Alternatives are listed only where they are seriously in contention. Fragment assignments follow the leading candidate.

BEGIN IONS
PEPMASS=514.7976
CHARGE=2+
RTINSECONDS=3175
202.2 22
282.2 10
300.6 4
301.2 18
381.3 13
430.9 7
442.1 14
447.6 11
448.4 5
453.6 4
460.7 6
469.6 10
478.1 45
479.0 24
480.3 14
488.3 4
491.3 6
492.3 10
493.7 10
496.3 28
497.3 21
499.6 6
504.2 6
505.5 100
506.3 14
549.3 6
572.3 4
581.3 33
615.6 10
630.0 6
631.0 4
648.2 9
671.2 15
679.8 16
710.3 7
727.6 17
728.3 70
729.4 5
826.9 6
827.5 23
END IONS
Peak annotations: y2 +TR(+6) 282.2, y3 +V 381.3, y4 +V 480.3, y5 +T 581.3, y6 +F 728.3, y7 +V 827.5, b2 +SN 202.2, b3 +V 301.2, b5 +FT 549.3, b6 +V 648.2, y6-H2O 710.3, prec-H2O 2+ 505.5
Sequence: SNVFTVVTR(+6) (confidence 0.99)
Modified residues: a heavy SILAC label on R9; Formula: C39[13C]6H75N13O14; Precursor error: +4.7 ppm; Matched intensity: 50%; Protein: Filamin-B (Flnb, Q80X90); Protein positions: 1346-1354

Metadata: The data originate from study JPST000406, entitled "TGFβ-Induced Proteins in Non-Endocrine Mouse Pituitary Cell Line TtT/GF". Source organism: Mus musculus. The sample: strain: TtT/GF; material: cultured cells; silac mix: vehicle (light) and TGFβ (heavy); fraction: fraction 19. The proteins were cleaved with trypsin. Source instrument: LTQ Orbitrap. Expect fragment mass errors of up to 0.5 m/z.